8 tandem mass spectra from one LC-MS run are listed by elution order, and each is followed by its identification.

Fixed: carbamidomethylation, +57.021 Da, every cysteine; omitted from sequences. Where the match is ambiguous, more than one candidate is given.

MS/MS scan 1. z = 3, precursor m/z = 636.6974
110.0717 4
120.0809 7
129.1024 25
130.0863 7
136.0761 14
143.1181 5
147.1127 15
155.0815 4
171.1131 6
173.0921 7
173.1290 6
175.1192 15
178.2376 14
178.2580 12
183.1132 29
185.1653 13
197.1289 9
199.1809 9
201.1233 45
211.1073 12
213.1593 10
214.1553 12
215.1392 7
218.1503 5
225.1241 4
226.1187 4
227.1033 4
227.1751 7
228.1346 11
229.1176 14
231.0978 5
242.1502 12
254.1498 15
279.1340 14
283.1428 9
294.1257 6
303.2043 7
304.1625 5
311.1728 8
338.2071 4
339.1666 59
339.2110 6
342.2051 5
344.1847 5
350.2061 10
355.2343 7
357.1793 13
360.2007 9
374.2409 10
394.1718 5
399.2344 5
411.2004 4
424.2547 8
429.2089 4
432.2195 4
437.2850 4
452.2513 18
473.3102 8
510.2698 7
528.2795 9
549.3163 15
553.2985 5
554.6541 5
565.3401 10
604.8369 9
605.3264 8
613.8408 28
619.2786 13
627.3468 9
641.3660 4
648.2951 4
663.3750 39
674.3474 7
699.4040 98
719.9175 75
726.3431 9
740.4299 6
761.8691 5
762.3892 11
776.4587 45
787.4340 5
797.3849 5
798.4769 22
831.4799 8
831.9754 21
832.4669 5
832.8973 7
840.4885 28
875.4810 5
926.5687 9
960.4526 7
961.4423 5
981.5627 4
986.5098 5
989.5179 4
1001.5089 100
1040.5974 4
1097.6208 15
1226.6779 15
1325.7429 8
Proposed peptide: EVQILVEGNKVPEVAGVK
Confidence in the match: near certain
Peak identities: 129.1024 [y1-18]; 130.0863 [y1-17]; 143.1181 [internal VA-28]; 147.1127 [y1]; 171.1131 [internal VA]; 185.1653 [internal LV-28]; 197.1289 [internal VP]; 199.1809 [internal IL-28]; 201.1233 [a2]; 211.1073 [b2-18]; 213.1593 [internal LV]; 214.1553 [internal QI-28]; 227.1033 [internal PE]; 227.1751 [internal IL]; 228.1346 [internal VQ]; 229.1176 [b2]; 242.1502 [internal QI]; 303.2043 [y3]; 339.1666 [b3-18]; 342.2051 [internal LVE]; 350.2061 [y7(2+)]; 355.2343 [internal QIL]; 357.1793 [b3]; 374.2409 [y4]; 399.2344 [internal GNKV]; 429.2089 [internal EGNK]; 452.2513 [b4-18]; 473.3102 [y5]; 549.3163 [y11(2+)]; 553.2985 [internal PEVAGV]; 565.3401 [b5-18]; 604.8369 [y12-18(2+)]; 605.3264 [y12-17(2+)]; 613.8408 [y12(2+)]; 663.3750 [y13(2+)]; 699.4040 [y7]; 719.9175 [y14(2+)]; 776.4587 [y15(2+)]; 798.4769 [y8]; 831.4799 [y16-18(2+)]; 831.9754 [y16-17(2+)]; 840.4885 [y16(2+)]; 926.5687 [y9]; 1040.5974 [y10]; 1097.6208 [y11]; 1226.6779 [y12]; 1325.7429 [y13]

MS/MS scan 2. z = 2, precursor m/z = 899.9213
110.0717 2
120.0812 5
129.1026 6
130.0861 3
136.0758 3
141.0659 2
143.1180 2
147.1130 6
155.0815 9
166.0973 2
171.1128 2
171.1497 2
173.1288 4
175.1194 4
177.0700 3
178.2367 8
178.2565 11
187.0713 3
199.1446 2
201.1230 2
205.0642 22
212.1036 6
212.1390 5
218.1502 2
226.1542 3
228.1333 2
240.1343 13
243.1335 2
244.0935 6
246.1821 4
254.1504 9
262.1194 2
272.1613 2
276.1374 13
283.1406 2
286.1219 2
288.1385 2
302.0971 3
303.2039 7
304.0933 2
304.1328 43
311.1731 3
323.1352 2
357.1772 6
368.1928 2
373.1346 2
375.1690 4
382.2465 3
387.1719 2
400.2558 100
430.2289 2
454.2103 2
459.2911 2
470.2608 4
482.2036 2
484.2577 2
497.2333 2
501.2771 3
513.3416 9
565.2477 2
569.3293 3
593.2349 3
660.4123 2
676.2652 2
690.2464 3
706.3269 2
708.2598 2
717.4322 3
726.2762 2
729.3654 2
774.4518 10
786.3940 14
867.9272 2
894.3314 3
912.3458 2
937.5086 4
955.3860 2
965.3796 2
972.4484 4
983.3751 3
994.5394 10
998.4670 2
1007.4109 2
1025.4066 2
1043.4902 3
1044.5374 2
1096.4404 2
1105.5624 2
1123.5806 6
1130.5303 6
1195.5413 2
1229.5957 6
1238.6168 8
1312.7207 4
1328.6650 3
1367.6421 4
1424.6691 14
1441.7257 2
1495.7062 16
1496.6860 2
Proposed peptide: M[+15.9949]GVAGEDEGYGGFIPGVK
Confidence in the match: near certain
Peak identities: 120.0812 [imm. F]; 129.1026 [y1-18]; 130.0861 [y1-17]; 136.0758 [imm. Y]; 141.0659 [b2-64]; 143.1180 [internal VA-28]; 147.1130 [y1]; 155.0815 [internal PG]; 171.1128 [internal VA]; 177.0700 [a2]; 187.0713 [internal GE]; 205.0642 [b2]; 228.1333 [internal GVA]; 240.1343 [b3-64]; 246.1821 [y2]; 254.1504 [internal PGV]; 262.1194 [internal GGF]; 276.1374 [a3]; 286.1219 [b3-18]; 302.0971 [internal GED]; 303.2039 [y3]; 304.1328 [b3]; 311.1731 [b4-64]; 357.1772 [internal VAGE]; 368.1928 [b5-64]; 373.1346 [internal AGED]; 375.1690 [b4]; 382.2465 [y4-18]; 400.2558 [y4]; 497.2333 [b6-64]; 513.3416 [y5]; 660.4123 [y6]; 676.2652 [b7]; 717.4322 [y7]; 774.4518 [y8]; 867.9272 [parent-64(2+)]; 937.5086 [y9]; 994.5394 [y10]; 1105.5624 [y11-18]; 1123.5806 [y11]; 1238.6168 [y12]; 1367.6421 [y13]; 1424.6691 [y14]; 1495.7062 [y15]

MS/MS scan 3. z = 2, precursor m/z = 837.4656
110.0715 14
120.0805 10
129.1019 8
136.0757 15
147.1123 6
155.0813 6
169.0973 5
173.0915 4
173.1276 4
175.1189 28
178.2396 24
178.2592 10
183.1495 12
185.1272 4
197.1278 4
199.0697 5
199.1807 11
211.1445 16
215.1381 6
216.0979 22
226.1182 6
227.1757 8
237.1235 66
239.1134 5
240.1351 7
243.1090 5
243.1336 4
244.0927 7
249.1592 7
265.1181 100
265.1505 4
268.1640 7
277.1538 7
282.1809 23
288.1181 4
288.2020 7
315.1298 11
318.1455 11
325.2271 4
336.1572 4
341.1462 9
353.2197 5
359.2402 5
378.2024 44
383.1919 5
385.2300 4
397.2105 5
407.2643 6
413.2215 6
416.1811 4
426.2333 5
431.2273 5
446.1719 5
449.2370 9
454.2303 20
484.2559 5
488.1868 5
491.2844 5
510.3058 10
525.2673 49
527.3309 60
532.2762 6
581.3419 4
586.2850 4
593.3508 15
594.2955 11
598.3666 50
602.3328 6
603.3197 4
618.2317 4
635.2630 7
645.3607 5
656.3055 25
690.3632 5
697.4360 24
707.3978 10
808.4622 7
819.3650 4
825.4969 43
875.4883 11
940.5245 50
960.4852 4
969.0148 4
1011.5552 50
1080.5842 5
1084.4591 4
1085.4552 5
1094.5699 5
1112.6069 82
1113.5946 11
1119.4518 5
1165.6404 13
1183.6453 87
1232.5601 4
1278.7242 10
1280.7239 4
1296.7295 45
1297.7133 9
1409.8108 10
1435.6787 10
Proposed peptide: TYIIATADQVAPAALR
Confidence in the match: near certain
Peak identities: 136.0757 [imm. Y]; 155.0813 [internal AT-18]; 169.0973 [internal AP]; 173.0915 [internal AT]; 175.1189 [y1]; 185.1272 [internal IA]; 199.1807 [internal II-28]; 216.0979 [internal DQ-28]; 227.1757 [internal II]; 237.1235 [a2]; 240.1351 [internal APA]; 244.0927 [internal DQ]; 249.1592 [internal YI-28]; 265.1181 [b2]; 268.1640 [internal VAP]; 277.1538 [internal YI]; 288.1181 [internal TAD]; 288.2020 [y2]; 315.1298 [internal ADQ]; 353.2197 [internal PAAL]; 359.2402 [y3]; 378.2024 [b3]; 416.1811 [internal TADQ]; 491.2844 [b4]; 510.3058 [y5-17]; 527.3309 [y5]; 581.3419 [y6-17]; 598.3666 [y6]; 645.3607 [b6-18]; 697.4360 [y7]; 808.4622 [y8-17]; 825.4969 [y8]; 940.5245 [y9]; 1011.5552 [y10]; 1112.6069 [y11]; 1165.6404 [y12-18]; 1183.6453 [y12]; 1278.7242 [y13-18]; 1296.7295 [y13]; 1409.8108 [y14]

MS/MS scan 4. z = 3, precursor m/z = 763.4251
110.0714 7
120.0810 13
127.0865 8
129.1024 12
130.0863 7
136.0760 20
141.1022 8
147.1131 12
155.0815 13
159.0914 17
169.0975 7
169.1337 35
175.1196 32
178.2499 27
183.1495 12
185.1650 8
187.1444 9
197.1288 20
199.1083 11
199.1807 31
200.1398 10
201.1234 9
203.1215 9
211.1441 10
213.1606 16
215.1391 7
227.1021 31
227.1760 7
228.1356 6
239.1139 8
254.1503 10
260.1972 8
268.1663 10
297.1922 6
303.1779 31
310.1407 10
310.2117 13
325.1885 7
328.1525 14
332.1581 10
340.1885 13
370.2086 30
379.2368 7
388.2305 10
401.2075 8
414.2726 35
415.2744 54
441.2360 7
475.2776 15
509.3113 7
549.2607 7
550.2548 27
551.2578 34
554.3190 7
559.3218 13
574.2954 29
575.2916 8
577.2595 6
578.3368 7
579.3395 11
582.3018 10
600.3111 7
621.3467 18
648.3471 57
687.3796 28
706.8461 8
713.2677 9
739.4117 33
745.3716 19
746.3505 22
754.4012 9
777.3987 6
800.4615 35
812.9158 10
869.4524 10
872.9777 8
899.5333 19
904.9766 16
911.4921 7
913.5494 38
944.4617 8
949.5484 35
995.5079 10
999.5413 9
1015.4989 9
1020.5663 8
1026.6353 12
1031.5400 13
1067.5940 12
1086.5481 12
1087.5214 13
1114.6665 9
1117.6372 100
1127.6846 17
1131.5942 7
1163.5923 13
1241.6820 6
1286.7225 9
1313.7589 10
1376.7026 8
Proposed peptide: IIGPVALAIGDHGVNIAAM[+15.9949]QVGR
Confidence in the match: very likely
Peak identities: 110.0714 [imm. H]; 175.1196 [y1]; 199.1807 [a2]; 227.1760 [b2]; 579.3395 [b12(2+)]; 777.3987 [y15(2+)]; 812.9158 [y16(2+)]; 869.4524 [y17(2+)]; 872.9777 [y18-64(2+)]; 904.9766 [y18(2+)]; 1031.5400 [y21(2+)]; 1067.5940 [y11-64]; 1131.5942 [y11]; 1313.7589 [b14]; 1376.7026 [y14-64]
Another precursor seems to contribute: VLPVPAPLPPELAGR, 2+, precursor 763.46. Ions: 213.1606 [b2]; 303.1779 [y3]; 310.2117 [b3]; 739.4117 [y7]; 949.5484 [y9]; 1117.6372 [y11]

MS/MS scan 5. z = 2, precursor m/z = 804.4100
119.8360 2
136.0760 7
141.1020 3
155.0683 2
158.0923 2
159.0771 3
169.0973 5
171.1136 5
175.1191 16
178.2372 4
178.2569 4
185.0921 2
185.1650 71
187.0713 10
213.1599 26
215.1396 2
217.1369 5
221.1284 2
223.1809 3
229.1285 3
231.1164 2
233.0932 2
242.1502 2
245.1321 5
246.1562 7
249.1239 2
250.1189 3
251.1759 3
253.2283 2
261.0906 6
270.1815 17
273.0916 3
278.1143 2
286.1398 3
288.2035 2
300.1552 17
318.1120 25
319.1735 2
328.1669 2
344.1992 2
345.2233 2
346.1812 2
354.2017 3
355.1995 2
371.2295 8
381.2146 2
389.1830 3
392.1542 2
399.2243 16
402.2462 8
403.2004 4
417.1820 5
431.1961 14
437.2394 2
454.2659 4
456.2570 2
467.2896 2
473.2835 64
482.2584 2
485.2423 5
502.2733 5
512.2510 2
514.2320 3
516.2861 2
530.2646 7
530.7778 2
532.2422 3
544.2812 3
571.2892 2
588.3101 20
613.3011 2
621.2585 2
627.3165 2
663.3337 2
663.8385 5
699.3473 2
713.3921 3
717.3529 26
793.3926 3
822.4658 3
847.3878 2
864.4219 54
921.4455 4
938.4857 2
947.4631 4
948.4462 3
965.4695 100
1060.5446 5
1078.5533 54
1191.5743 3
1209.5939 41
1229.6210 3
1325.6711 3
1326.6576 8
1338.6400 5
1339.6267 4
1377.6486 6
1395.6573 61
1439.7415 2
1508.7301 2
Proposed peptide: VIGEMLTFEDAGVAR
Confidence in the match: near certain
Peak identities: 158.0923 [y1-17]; 159.0771 [internal GE-28]; 171.1136 [internal IG]; 175.1191 [y1]; 185.1650 [a2]; 187.0713 [internal GE]; 213.1599 [b2]; 215.1396 [internal LT]; 217.1369 [internal ML-28]; 221.1284 [internal TF-28]; 229.1285 [y2-17]; 233.0932 [internal EM-28]; 245.1321 [internal ML]; 246.1562 [y2]; 249.1239 [internal TF]; 261.0906 [internal EM]; 270.1815 [b3]; 300.1552 [internal IGE]; 318.1120 [internal GEM]; 328.1669 [internal MLT-18]; 345.2233 [y3]; 346.1812 [internal MLT]; 371.2295 [a4]; 381.2146 [b4-18]; 399.2243 [b4]; 402.2462 [y4]; 431.1961 [internal IGEM]; 456.2570 [y5-17]; 473.2835 [y5]; 502.2733 [a5]; 512.2510 [b5-18]; 530.2646 [b5]; 530.7778 [y10-18(2+)]; 571.2892 [y6-17]; 588.3101 [y6]; 699.3473 [y7-18]; 717.3529 [y7]; 847.3878 [y8-17]; 864.4219 [y8]; 947.4631 [y9-18]; 948.4462 [y9-17]; 965.4695 [y9]; 1060.5446 [y10-18]; 1078.5533 [y10]; 1191.5743 [y11-18]; 1209.5939 [y11]; 1338.6400 [y12]; 1377.6486 [y13-18]; 1395.6573 [y13]; 1508.7301 [y14]

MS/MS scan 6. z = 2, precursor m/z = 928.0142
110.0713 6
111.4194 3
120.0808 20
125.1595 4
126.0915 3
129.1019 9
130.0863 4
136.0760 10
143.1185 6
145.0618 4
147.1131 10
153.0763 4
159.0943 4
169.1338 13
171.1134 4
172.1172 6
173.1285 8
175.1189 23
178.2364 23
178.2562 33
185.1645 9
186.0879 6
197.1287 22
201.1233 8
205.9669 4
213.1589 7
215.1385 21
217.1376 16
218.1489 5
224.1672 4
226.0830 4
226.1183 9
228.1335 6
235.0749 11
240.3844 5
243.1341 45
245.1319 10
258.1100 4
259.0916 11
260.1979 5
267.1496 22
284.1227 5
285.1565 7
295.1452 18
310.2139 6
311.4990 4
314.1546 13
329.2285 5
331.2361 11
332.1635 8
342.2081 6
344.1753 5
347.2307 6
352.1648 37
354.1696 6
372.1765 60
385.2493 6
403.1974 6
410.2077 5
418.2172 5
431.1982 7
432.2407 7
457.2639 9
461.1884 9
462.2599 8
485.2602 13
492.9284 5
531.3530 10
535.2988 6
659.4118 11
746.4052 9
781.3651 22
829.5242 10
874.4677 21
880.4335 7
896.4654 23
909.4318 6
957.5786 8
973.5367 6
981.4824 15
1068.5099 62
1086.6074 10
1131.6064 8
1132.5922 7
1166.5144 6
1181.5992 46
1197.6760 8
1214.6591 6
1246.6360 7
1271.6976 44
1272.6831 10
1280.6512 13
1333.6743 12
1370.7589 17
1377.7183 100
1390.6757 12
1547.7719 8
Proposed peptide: LEEIVGQEQAVQSILAK
Confidence in the match: near certain
Peak identities: 129.1019 [y1-18]; 130.0863 [y1-17]; 147.1131 [y1]; 201.1233 [y2-17]; 215.1385 [a2]; 218.1489 [y2]; 243.1341 [b2]; 285.1565 [internal VGQ]; 331.2361 [y3]; 344.1753 [a3]; 354.1696 [b3-18]; 372.1765 [b3]; 457.2639 [a4]; 485.2602 [b4]; 531.3530 [y5]; 535.2988 [y10-17(2+)]; 659.4118 [y6]; 829.5242 [y8]; 880.4335 [b8-18]; 957.5786 [y9]; 1086.6074 [y10]; 1214.6591 [y11]; 1271.6976 [y12]; 1370.7589 [y13]

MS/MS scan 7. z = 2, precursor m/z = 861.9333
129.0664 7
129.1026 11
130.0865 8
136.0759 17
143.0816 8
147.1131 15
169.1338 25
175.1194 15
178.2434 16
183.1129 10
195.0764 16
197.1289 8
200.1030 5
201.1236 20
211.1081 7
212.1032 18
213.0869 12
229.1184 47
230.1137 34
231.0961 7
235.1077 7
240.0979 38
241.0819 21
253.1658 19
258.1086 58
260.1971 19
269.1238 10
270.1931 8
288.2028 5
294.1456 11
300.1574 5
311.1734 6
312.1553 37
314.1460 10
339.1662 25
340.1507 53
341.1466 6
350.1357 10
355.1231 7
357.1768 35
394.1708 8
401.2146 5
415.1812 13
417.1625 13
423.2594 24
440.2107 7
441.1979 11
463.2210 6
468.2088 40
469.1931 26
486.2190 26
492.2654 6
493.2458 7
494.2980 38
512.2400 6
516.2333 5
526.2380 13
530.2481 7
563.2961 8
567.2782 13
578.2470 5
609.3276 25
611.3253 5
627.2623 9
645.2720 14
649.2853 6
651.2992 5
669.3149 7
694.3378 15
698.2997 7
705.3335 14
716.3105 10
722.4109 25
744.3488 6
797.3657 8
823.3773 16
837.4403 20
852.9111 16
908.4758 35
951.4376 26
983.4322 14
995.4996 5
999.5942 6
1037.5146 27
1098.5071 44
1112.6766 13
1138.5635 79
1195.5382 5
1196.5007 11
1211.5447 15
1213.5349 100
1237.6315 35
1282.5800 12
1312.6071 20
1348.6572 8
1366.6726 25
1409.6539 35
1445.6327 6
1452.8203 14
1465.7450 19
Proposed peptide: QEVEVTEADIDAYLK
Confidence in the match: very likely
Peak identities: 129.1026 [y1-18]; 130.0865 [y1-17]; 136.0759 [imm. Y]; 147.1131 [y1]; 183.1129 [internal VT-18]; 201.1236 [internal VT]; 211.1081 [internal EV-18]; 213.0869 [internal TE-18]; 229.1184 [internal EV]; 230.1137 [a2]; 231.0961 [internal TE]; 235.1077 [internal AY]; 240.0979 [b2-18]; 241.0819 [b2-17]; 258.1086 [b2]; 260.1971 [y2]; 300.1574 [internal ADI]; 339.1662 [b3-18]; 340.1507 [b3-17]; 350.1357 [internal DAY]; 357.1768 [b3]; 415.1812 [internal ADID]; 417.1625 [internal TEAD]; 423.2594 [y3]; 463.2210 [internal IDAY]; 468.2088 [b4-18]; 469.1931 [b4-17]; 486.2190 [b4]; 494.2980 [y4]; 567.2782 [b5-18]; 609.3276 [y5]; 669.3149 [b6-17]; 722.4109 [y6]; 797.3657 [b7-18]; 837.4403 [y7]; 908.4758 [y8]; 983.4322 [b9-18]; 1037.5146 [y9]; 1138.5635 [y10]; 1211.5447 [b11-18]; 1237.6315 [y11]; 1282.5800 [b12-18]; 1348.6572 [y12-18]; 1366.6726 [y12]; 1445.6327 [b13-18]; 1465.7450 [y13]

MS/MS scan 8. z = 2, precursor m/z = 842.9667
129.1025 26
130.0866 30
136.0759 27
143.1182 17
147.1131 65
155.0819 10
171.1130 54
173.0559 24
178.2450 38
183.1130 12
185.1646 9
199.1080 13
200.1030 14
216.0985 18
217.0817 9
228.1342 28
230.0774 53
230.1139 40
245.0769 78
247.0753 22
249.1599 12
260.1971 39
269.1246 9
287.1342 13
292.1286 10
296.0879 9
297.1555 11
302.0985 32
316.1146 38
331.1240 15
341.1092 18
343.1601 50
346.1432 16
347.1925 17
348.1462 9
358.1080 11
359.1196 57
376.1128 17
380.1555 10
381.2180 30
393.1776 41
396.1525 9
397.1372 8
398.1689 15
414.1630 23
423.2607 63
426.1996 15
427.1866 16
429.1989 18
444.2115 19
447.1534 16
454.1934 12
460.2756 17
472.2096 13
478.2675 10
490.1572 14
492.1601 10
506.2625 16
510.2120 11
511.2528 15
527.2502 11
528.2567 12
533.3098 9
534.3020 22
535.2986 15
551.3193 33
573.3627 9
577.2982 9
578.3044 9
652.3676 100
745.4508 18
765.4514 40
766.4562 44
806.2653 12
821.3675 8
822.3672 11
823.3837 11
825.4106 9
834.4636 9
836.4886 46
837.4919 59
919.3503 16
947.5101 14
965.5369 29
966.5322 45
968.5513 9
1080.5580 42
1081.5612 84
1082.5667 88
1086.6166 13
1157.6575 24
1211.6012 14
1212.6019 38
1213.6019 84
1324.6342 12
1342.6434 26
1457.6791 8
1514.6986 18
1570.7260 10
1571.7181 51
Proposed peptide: QASQLANQVTALLAEK
Confidence in the match: very likely
Peak identities: 129.1025 [y1-18]; 130.0866 [y1-17]; 147.1131 [y1]; 200.1030 [b2]; 269.1246 [b3-18]; 287.1342 [b3]; 347.1925 [y3]; 398.1689 [b4-17]; 460.2756 [y4]; 511.2528 [b5-17]; 535.2986 [y10-17(2+)]; 573.3627 [y5]; 745.4508 [y7]; 834.4636 [parent-17(2+)]; 1086.6166 [y10]; 1157.6575 [y11]
Another precursor seems to contribute: IGGDEMDEAITQYIK, 2+, precursor 841.90. Ions: 171.1130 [b2]; 228.1342 [b3]; 260.1971 [y2]; 343.1601 [b4]; 423.2607 [y3]; 551.3193 [y4]; 652.3676 [y5]; 765.4514 [y6]; 836.4886 [y7]; 965.5369 [y8]; 1080.5580 [y9]; 1211.6012 [y10]

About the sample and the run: Sample origin: Moorella thermoacetica ATCC 39073. Sample conditions: strain: ATCC 39073. Proteolysis: trypsin. The instrument in this experiment was Orbitrap Fusion Lumos; ions were fragmented by HCD.